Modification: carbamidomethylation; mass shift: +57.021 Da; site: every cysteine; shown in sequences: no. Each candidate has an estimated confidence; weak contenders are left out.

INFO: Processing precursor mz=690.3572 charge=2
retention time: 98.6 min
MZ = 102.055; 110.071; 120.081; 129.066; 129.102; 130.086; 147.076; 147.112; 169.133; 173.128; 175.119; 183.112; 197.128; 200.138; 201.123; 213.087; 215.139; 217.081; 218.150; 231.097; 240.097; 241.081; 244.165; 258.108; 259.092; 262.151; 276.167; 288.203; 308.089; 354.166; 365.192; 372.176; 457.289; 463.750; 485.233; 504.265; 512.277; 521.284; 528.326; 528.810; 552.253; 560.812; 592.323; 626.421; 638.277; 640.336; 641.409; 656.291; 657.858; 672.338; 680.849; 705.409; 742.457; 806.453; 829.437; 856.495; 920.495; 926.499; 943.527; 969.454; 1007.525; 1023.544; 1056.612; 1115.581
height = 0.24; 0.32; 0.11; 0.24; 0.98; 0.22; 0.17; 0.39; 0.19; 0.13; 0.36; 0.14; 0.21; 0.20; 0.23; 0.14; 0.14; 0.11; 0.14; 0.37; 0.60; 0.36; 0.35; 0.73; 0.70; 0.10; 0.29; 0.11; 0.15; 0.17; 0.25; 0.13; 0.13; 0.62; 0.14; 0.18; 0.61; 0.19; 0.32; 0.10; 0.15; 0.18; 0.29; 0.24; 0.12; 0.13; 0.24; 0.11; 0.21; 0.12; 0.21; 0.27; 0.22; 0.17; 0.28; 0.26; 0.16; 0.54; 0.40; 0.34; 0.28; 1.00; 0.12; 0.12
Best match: EELSNTLAAM[+15.9949]RK picked at isotope +1, 0.90
Modifications: oxidation on M10
Formula: C56H99N17O21S
Monoisotopic mass: 1377.6922 Da
Share of listed intensity explained: 42%
Annotated peaks: 147.112 [y(1)]; 521.284 [y(4)]; 592.323 [y(5)]; 705.409 [y(6)]; 806.453 [y(7)]; 920.495 [y(8)]; 1007.525 [y(9)]; 504.265 [y(9)^2]; 560.812 [y(10)^2]; 259.092 [b(2)]; 372.176 [b(3)]; 129.102 [y(1)-H2O]; 130.086 [y(1)-NH3]; 457.289 [y(4)-CH4SO]; 528.326 [y(5)-CH4SO]; 641.409 [y(6)-CH4SO]; 742.457 [y(7)-CH4SO]; 856.495 [y(8)-CH4SO]; 943.527 [y(9)-CH4SO]; 1056.612 [y(10)-CH4SO]; 528.810 [y(10)-CH4SO^2]; 241.081 [b(2)-H2O]; 354.166 [b(3)-H2O]; 656.291 [b(6)-H2O]; 102.055 [a(1)]; 231.097 [a(2)]; 680.849 [prec-H2O^2]

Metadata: This sample is of Danio rerio origin. Protease used: trypsin. Data were collected on Q Exactive.